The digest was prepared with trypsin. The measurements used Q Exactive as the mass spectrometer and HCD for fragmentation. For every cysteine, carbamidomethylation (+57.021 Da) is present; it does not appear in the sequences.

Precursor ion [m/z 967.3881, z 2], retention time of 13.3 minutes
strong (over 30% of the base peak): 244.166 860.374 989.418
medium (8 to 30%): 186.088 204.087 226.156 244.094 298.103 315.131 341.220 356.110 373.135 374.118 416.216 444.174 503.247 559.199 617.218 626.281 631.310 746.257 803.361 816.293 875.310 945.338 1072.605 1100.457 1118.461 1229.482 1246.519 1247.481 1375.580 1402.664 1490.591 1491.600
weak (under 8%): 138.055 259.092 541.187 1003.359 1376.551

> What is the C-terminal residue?
Lysine (K).

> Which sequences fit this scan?
ANEEDEQEEGGDGASGDPK
Chance of being right: 99%
Also possible: none

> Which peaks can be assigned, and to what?
b2 (186.088), y2-H2O (226.156), int NE (244.094), y2 (244.166), int EE (259.092), b3-NH3 (298.103), b3 (315.131), int EED-H2O (356.110), int NEE (373.135), int EED (374.118), y4 (416.216), b4 (444.174), y5 (503.247), b5-H2O (541.187), b5 (559.199), y7 (631.310), y9 (803.361), b7 (816.293), y10 (860.374), b8 (945.338), y11 (989.418), y12-H2O (1100.457), y12 (1118.461), y13-NH3 (1229.482), y13 (1246.519), y14 (1375.580), y15 (1490.591), y15 isotope (1491.600)

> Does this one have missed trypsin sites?
No site was missed.

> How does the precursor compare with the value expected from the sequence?
The computed m/z is 967.3801; the error is therefore +8.2 ppm.

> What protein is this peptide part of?
28 kDa heat- and acid-stable phosphoprotein (Pdap1, Q3UHX2), residues 34 to 52.